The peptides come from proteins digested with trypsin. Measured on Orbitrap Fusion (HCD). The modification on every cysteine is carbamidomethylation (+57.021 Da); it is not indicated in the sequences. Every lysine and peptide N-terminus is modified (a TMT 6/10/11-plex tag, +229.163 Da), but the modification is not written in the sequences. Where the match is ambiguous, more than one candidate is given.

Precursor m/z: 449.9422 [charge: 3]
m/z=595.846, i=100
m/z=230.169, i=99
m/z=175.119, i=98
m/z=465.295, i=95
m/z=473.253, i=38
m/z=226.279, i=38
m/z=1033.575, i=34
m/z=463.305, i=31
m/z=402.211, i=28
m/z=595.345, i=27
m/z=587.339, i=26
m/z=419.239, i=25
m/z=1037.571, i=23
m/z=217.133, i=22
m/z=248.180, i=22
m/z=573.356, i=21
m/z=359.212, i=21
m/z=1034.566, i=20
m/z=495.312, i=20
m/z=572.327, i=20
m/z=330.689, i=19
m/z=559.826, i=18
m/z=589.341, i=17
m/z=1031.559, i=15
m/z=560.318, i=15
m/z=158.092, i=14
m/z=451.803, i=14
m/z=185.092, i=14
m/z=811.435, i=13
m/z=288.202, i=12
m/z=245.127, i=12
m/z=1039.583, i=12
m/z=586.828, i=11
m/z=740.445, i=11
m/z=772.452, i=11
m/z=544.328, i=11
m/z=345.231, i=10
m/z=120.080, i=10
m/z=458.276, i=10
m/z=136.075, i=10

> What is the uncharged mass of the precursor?
Taking the proton mass 1.00728 off the m/z and then multiplying by 3 gives 1346.805 Da.

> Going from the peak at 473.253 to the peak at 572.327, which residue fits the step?
Delta = 99.074; match: valine (V) (residue mass 99.068).

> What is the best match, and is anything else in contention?
ENVKPFR (95%)

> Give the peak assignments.
y(1) at 175.119 | y(3) at 419.239 | y(6)++ at 495.312 | b(1) at 359.212 | b(2) at 473.253 | b(3) at 572.327 | b(4)++ at 465.295 | y(1)-NH3 at 158.092 | y(3)-NH3 at 402.211 | a(3) at 544.328 | F immonium at 120.080 | cleaved tag at 230.169

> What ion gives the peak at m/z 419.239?
For m/z 419.239, the assignment is y(3): the last 3 residues (PFR), charge 1+.

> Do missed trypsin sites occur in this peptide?
No missed sites.

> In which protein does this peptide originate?
Centromere protein I (CENPI, Q92674), residues 212 to 218.

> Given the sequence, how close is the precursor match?
Computed m/z 449.9431, giving -2.1 ppm error.